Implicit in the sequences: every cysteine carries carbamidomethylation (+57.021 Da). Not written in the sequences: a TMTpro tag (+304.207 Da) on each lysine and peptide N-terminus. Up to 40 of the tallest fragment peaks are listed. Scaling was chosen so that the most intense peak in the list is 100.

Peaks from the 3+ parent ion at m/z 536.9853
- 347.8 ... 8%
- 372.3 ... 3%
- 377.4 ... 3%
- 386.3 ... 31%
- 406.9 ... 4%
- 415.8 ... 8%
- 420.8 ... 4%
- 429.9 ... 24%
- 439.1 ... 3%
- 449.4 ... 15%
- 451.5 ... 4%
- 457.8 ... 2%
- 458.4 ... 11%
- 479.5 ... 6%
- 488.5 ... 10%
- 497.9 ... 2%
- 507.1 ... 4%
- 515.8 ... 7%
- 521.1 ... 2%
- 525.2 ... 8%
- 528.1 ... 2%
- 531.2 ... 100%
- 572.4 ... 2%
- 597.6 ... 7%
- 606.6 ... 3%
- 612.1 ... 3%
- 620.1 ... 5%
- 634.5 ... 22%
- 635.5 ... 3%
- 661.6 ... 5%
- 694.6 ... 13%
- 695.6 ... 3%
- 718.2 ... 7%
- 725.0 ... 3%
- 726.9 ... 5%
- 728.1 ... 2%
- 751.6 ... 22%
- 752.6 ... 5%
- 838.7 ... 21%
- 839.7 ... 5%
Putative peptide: LSEHSGPPIVIR
Certainty: 0.99
Other contenders: nothing close
Modified residues: only the fixed ones | Elemental formula: C66[13C]7H122N18[15N]2O20 | Theoretical neutral mass: 1607.9320 Da | Matched intensity: 80% | Backbone bonds with an ion: 8 of 11 | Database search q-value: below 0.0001 | Taxon: Homo sapiens | Measured neutral mass: 1607.934 Da
Peak labels:
347.8  y6(2+)
386.3  b4(2+)
429.9  b5(2+)
449.4  b6-H2O(2+)
458.4  b6(2+)
488.5  y9(2+)
507.1  b7(2+)
531.2  precursor-H2O(3+)
597.6  y5
612.1  b9(2+)
634.5  b3
635.5  b3 isotope
661.6  b10(2+)
694.6  y6
695.6  y6 isotope
718.2  b11(2+)
751.6  y7
752.6  y7 isotope
838.7  y8
839.7  y8 isotope

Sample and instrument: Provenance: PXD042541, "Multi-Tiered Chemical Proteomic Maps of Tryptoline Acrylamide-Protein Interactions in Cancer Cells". The material is from Homo sapiens. Recorded for this sample: strain: Ramos; material: cells. Proteolysis: trypsin. Fragmentation used: CID. Fragments were measured at unit resolution, so match them within 0.5 m/z.